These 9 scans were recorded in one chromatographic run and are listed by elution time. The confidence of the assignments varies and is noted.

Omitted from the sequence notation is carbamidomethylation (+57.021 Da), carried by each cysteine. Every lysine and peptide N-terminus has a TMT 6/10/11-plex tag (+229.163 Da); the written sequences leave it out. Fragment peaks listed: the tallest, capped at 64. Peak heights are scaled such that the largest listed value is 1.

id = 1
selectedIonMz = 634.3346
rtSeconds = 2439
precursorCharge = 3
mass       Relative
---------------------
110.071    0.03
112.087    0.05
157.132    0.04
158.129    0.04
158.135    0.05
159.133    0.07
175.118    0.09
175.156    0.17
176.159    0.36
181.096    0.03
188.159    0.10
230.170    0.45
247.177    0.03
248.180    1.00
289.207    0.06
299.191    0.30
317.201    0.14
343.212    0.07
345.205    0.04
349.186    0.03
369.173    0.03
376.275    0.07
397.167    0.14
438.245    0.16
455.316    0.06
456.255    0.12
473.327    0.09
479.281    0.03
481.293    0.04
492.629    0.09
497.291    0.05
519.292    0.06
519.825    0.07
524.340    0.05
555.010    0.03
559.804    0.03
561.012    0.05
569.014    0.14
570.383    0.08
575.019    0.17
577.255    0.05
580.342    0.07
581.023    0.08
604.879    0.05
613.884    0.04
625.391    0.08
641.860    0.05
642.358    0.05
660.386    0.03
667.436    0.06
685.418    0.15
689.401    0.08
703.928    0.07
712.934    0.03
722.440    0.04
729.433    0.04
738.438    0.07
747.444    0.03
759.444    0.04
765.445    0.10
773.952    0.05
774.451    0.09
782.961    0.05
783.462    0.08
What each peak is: no ion series assigned
Rank 1: no reliable match

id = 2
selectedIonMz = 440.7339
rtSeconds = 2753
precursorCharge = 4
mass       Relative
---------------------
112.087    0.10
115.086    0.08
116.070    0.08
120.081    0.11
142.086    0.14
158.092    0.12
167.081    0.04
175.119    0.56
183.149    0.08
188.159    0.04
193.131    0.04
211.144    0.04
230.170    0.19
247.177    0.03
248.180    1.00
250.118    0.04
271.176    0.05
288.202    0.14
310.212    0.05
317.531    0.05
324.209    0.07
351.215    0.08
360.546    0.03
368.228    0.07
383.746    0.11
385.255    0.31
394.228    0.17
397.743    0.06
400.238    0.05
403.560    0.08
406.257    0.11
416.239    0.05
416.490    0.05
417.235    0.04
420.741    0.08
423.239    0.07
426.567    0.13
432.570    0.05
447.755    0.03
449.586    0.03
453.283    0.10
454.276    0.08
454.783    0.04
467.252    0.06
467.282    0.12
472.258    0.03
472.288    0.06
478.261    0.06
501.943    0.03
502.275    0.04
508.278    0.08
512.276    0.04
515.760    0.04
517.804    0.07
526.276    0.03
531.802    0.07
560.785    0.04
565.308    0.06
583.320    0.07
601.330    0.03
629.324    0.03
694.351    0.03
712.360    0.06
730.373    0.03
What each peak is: no ion series assigned
Rank 1: unassigned

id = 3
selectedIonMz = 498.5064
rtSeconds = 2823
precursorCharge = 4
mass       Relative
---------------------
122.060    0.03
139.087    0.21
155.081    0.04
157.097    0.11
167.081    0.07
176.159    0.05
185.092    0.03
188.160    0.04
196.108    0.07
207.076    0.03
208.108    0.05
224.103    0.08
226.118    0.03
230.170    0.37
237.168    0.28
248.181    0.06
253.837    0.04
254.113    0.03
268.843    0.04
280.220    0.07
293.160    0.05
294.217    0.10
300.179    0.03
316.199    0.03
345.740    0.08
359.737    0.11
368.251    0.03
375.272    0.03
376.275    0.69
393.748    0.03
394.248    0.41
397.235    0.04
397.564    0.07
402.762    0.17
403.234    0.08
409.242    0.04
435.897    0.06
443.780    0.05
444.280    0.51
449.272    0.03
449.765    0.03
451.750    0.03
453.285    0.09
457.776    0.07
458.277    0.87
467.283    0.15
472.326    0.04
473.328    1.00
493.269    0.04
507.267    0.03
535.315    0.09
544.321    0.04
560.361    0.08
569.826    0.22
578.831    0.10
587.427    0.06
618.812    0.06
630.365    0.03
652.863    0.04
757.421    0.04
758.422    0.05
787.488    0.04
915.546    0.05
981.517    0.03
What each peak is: PG internal 155.081 | PS-CO internal 157.097 | PS-H2O internal 167.081 | PS internal 185.092 | QP internal 226.118 | cleaved tag 230.170 | y(2) 2+ 237.168 | b(1) 2+ 294.217 | b(2) 2+ 359.737 | y(1) 376.275 | b(3)-H3PO4 2+ 394.248 | b(4)-H3PO4 2+ 458.277 | y(2) 473.328 | b(4) 2+ 507.267 | b(6)-H3PO4 2+ 535.315 | y(3) 560.361 | b(1) 587.427 | b(7)-H3PO4 2+ 618.812 | b(3)-H3PO4 787.488 | b(4)-H3PO4 915.546
Rank 1: KMS(ph)QPGS(ph)PSPK
Est. probability: 95%
Modified residues: phosphorylation on S3 and phosphorylation on S7
Protein's organism: Homo sapiens

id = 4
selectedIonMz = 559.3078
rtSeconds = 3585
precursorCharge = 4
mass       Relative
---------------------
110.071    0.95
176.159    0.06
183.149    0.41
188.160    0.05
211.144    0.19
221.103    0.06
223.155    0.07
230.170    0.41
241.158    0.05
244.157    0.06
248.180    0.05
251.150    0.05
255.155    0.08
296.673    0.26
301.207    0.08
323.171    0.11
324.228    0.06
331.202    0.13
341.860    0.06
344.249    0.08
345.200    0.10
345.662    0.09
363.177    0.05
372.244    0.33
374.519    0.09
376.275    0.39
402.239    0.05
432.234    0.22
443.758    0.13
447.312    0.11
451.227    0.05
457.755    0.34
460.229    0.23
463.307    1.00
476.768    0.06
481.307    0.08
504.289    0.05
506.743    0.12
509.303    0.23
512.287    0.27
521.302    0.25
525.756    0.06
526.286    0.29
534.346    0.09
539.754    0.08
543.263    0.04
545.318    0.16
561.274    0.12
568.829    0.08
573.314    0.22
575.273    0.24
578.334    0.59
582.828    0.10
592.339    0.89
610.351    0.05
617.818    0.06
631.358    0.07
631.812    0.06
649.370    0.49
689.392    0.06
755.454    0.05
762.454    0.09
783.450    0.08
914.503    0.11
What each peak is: no ion series assigned
Rank 1: no peptide assigned

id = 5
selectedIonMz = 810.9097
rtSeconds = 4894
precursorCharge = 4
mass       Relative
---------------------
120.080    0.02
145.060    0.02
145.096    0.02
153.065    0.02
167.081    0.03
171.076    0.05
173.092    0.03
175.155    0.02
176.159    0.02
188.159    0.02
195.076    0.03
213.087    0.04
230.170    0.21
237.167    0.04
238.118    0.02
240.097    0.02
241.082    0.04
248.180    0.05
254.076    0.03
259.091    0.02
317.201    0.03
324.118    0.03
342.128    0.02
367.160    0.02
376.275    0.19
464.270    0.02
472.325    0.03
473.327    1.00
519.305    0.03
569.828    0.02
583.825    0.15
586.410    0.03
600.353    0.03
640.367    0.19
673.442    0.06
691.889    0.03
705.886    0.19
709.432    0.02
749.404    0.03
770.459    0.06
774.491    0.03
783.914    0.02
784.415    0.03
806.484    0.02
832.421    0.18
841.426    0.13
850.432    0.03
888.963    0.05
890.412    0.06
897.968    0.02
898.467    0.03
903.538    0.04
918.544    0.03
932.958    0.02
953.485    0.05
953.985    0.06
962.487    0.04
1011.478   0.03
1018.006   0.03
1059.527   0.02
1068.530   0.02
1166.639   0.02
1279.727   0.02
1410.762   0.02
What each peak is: F immonium 120.080 | GS internal 145.060 | TA-CO internal 145.096 | TA internal 173.092 | cleaved tag 230.170 | y(2) 2+ 237.167 | EE-H2O internal 241.082 | EE internal 259.091 | b(1) 317.201 | y(1) 376.275 | b(2) 464.270 | y(2) 473.327 | b(5) 2+ 519.305 | b(6) 2+ 583.825 | y(3) 586.410 | b(7) 2+ 640.367 | y(4) 673.442 | b(8) 2+ 705.886 | b(9) 2+ 749.404 | y(5) 774.491 | b(10)-H3PO4 2+ 783.914 | b(10)-H3PO4 2+ iso1 784.415 | b(11)-H3PO4 2+ 841.426 | b(11) 2+ 890.412 | b(12)-H3PO4 2+ 897.968 | b(12)-H3PO4 2+ iso1 898.467 | y(7) 918.544 | b(13)-H3PO4 2+ 962.487 | b(13) 2+ 1011.478 | b(6) 1166.639 | b(7) 1279.727 | b(8) 1410.762
Rank 1: SFSKEELMSS(ph)DLEETAGSTSIPK
Est. probability: 85%
Next best: SFSKEELMS(ph)SDLEETAGSTSIPK (confidence 15%)
The peaks do not settle the modification site.
Modified residues: phosphorylation on S10
Protein's organism: Homo sapiens

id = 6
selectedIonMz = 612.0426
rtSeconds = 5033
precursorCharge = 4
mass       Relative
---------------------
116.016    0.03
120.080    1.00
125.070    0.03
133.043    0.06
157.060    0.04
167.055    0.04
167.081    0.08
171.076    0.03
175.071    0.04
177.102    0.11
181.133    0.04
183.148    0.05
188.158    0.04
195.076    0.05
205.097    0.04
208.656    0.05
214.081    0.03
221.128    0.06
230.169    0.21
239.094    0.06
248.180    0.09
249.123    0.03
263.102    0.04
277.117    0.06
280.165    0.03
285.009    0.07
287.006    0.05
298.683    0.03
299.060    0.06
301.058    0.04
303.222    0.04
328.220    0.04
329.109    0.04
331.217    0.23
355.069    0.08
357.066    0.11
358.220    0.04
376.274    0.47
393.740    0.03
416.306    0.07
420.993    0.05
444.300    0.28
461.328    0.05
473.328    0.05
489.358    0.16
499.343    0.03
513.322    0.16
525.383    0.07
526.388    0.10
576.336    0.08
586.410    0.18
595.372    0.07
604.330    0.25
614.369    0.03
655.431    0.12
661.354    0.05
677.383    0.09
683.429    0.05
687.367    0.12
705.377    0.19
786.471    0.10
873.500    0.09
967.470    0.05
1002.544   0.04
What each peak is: F immonium 120.080 | C(cam) immonium 133.043 | SS-H2O internal 157.060 | SS internal 175.071 | GF-CO internal 177.102 | GF internal 205.097 | TF-CO internal 221.128 | cleaved tag 230.169 | TF internal 249.123 | FD internal 263.102 | FE internal 277.117 | a(1) 303.222 | y(4)-H3PO4 2+ 328.220 | b(1) 331.217 | y(1) 376.274 | y(5)-H3PO4 2+ 393.740 | a(2) 416.306 | b(2) 444.300 | y(2) 489.358 | a(3) 576.336 | y(3) 586.410 | b(3) 604.330 | y(4)-H3PO4 655.431 | a(4) 677.383 | b(4)-H2O 687.367 | b(4) 705.377 | y(5)-H3PO4 786.471 | y(6)-H3PO4 873.500 | b(6) 967.470 | y(7)-H3PO4 1002.544
Rank 1: TICTFDSSGFESMS(ph)PIK
Est. probability: 99%
Modified residues: phosphorylation on S14
Protein's organism: Homo sapiens

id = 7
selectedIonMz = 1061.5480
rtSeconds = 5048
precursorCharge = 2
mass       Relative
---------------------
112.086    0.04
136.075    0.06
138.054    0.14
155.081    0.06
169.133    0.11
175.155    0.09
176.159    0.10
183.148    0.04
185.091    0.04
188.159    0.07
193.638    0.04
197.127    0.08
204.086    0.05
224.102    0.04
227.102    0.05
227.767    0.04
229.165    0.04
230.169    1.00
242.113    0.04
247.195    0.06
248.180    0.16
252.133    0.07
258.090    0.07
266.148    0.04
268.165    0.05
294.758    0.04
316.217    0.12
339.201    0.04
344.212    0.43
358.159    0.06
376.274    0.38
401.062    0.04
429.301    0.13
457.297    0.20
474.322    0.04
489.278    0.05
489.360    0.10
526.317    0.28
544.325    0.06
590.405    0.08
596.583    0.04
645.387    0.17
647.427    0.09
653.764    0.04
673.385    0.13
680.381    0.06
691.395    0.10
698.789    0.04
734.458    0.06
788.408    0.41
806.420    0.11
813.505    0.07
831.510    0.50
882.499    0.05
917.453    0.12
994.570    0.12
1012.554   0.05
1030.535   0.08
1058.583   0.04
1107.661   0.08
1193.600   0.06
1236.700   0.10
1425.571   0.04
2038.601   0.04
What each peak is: R-NH3 immonium 112.086 | cleaved tag 230.169 | a(1) 316.217 | b(1) 344.212 | y(1) 376.274 | a(2) 429.301 | b(2) 457.297 | b(3)-H2O 526.317 | b(3) 544.325 | b(4)-H2O 673.385 | b(4) 691.395 | b(5)-H2O 788.408 | b(5) 806.420 | b(6)-H2O 917.453
Rank 1: NLSFDERCHNIMK
Est. probability: 60%

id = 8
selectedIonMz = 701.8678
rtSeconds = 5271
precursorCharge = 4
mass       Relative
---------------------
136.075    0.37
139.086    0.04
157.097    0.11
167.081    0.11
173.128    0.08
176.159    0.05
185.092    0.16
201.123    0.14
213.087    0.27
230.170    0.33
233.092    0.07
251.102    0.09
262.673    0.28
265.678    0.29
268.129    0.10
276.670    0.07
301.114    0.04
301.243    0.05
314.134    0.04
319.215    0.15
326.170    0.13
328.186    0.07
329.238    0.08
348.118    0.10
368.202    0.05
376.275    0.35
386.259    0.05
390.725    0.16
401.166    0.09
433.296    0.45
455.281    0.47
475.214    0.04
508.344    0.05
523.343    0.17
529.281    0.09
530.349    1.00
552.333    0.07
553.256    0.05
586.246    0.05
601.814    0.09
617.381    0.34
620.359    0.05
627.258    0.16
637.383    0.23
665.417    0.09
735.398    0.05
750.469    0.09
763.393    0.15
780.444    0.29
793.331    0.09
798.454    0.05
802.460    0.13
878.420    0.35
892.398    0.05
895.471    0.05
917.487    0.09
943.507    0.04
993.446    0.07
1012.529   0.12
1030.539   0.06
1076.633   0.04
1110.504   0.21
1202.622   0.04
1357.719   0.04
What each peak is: no ion series assigned
Rank 1: no reliable match

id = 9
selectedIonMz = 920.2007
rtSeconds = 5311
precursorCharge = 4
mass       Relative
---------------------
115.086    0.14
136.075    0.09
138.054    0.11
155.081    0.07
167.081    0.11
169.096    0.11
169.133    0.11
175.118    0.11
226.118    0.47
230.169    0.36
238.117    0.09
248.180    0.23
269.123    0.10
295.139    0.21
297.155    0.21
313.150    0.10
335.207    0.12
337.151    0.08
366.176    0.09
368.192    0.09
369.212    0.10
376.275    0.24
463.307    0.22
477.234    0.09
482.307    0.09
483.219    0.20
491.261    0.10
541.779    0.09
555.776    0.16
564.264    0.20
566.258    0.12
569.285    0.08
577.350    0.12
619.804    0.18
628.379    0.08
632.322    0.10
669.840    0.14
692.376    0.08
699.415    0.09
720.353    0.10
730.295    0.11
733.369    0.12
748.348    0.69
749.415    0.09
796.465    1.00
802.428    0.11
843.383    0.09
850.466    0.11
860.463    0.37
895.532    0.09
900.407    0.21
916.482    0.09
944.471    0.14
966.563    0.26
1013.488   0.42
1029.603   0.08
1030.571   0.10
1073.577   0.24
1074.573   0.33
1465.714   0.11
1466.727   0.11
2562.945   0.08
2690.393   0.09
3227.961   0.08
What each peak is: y(1) 175.118 | cleaved tag 230.169 | y(4)-NH3 2+ 238.117 | PQA internal 297.155 | PQAA internal 368.192 | PASL internal 369.212 | b(2) 477.234 | PQAAD internal 483.219 | b(3) 564.264 | y(6)-CH4SO 628.379 | y(6) 692.376 | y(7)-CH4SO 699.415 | a(5) 720.353 | b(5) 748.348 | y(8)-CH4SO 796.465 | y(8) 860.463 | y(9)-CH4SO 895.532 | b(7) 944.471 | b(8)-H3PO4 1013.488 | y(10) 1030.571 | y(28) 2+ 1465.714
Rank 1: SCSPSPVS(ph)PQVQPQAADTISDSVAVPASLLGM(ox)R
Est. probability: 90%
Modified residues: phosphorylation on S8 and oxidation on M32
Protein's organism: Homo sapiens

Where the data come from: Sampled organism(s): Homo sapiens. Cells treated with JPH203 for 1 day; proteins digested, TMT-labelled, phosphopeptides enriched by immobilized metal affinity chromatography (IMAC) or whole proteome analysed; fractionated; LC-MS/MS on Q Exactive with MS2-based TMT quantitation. The sample: strain: KKU-213; material: biliary tract cancer cells; extract: IMAC phosphopeptide enrichment. enzyme=trypsin. The instrument used was Q Exactive.